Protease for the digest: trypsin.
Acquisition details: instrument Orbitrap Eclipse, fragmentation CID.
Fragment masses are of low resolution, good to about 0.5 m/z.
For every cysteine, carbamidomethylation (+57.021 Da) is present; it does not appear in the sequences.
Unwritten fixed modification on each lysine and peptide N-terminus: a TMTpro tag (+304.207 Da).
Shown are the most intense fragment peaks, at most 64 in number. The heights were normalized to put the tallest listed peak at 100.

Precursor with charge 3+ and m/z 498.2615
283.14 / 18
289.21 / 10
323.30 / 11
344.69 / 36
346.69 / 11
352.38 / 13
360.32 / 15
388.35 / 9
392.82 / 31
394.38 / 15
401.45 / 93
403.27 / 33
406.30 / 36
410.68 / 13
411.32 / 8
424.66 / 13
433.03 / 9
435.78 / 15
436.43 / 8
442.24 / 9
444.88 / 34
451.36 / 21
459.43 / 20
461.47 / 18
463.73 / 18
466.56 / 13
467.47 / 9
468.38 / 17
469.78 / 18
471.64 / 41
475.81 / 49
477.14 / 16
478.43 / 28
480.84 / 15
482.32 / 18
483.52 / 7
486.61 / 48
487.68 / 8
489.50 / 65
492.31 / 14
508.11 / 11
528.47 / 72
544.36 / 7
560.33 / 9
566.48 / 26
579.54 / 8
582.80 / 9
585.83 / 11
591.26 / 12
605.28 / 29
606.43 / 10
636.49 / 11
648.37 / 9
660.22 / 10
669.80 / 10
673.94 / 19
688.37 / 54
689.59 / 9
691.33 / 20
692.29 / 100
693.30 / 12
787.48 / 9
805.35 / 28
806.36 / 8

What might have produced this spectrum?
1. TPGQLSDNNSR, probability 98%

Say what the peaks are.
346.69 (y6^2), 401.45 (b5^2), 403.27 (y7^2), 406.30 (b1), 444.88 (b6^2), 544.36 (y10^2), 560.33 (b3), 605.28 (y5), 606.43 (y5 13C), 688.37 (b4), 692.29 (y6), 693.30 (y6 13C), 805.35 (y7), 806.36 (y7 13C)

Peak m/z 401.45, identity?
The ion at m/z 401.45 is b5^2, corresponding to the first 5 residues (TPGQL), charge 2+.